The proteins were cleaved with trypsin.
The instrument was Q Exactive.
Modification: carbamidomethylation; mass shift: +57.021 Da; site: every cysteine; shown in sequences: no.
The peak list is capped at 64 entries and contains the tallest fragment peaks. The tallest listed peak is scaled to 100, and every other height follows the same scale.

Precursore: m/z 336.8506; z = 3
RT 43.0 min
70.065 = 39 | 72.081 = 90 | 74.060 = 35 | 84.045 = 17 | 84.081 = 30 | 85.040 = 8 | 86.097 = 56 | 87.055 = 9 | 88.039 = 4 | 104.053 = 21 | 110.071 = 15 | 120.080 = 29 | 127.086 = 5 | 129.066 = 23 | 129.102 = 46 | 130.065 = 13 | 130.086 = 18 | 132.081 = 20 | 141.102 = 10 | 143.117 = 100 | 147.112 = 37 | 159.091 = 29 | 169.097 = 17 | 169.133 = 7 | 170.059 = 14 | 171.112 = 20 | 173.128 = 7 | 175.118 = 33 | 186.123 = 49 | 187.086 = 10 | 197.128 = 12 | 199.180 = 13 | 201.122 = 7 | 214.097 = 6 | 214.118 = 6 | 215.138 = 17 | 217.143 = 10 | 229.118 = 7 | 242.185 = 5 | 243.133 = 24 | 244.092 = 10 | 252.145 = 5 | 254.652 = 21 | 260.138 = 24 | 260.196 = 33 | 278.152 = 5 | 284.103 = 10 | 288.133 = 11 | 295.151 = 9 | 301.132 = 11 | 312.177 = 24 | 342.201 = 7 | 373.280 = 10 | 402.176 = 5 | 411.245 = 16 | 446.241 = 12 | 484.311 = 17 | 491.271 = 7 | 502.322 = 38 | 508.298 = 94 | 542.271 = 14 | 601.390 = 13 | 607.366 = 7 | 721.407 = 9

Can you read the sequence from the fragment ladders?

The precursor at m/z 336.8506, charge 3+, has a neutral mass of 1007.530 Da.

y fragments, read from the C-terminus, starting with one water and one proton (19.018):
y1 175.118: +156.100 = R
y2 312.177: +137.059 = H
y3 411.245: +99.068 = V
y4 508.298: +97.053 = P
y5 607.366: +99.068 = V
y6 721.407: +114.041 = N
Gap between the last y ion and the whole peptide (MH+): 287.13 = a gap consistent with M + R, or T + W

b series | from N-terminus | start H+ (1.007):
b2 288.133: +287.126 = a gap consistent with M + R, or T + W
b3 402.176: +114.043 = N

These steps get as far as [287.126 Da]NVPVHR, leaving the gaps open.

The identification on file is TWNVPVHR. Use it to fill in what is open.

TW accounts for the 287.126 gap (calc. 287.127).
Calculated mass 1007.530 Da; observed 1007.530 Da.

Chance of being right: 99%
Explained peaks: 175.118 -> y_1, 312.177 -> y_2, 411.245 -> y_3, 508.298 -> y_4, 254.652 -> y_4^2+, 607.366 -> y_5, 721.407 -> y_6, 288.133 -> b_2, 402.176 -> b_3, 295.151 -> y_2-NH3, 491.271 -> y_4-NH3, 74.060 -> a_1, 260.138 -> a_2, 70.065 -> immonium P, 72.081 -> immonium V, 87.055 -> immonium N, 110.071 -> immonium H, 159.091 -> immonium W